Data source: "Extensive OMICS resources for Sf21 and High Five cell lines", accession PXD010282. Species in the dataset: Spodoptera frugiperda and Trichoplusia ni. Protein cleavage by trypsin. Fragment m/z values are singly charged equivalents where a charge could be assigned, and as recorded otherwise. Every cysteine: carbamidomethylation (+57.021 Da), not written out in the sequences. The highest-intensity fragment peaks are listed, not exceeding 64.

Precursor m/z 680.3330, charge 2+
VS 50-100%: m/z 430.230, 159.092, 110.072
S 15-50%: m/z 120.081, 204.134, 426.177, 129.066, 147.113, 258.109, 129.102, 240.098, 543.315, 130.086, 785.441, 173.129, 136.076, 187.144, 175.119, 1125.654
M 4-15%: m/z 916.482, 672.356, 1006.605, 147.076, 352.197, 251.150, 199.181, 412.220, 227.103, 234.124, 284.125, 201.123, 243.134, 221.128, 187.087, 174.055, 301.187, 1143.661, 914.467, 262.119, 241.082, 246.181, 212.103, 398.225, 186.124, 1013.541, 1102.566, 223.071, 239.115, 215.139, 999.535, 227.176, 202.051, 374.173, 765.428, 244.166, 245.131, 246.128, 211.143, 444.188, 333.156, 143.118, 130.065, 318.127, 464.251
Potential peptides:
* EQWMLELPEGK - 99%
Molecular formula: C61H94N14O19S
Theoretical neutral mass: 1358.6540 Da
Bond coverage: 8 of 10
Residues the ladder does not order: E1-Q2, P8-E9
Ion assignments:
* 129.10 = y1-H2O
* 130.09 = y1-NH3
* 147.11 = y1
* 159.09 = Imm-W
* 186.12 = y2-H2O
* 204.13 = y2
* 211.14 = LP internal
* 215.14 = LE-CO internal
* 227.10 = PE internal
* 240.10 = b2-H2O
* 241.08 = b2-NH3
* 243.13 = LE internal
* 245.13 = ML internal
* 258.11 = b2
* 284.13 = PEG internal
* 318.13 = WM internal
* 374.17 = MLE internal
* 412.22 = y4-H2O
* 426.18 = b3-H2O
* 430.23 = y4
* 444.19 = b3
* 543.32 = y5
* 672.36 = y6
* 785.44 = y7
* 916.48 = y8
* 1102.57 = y9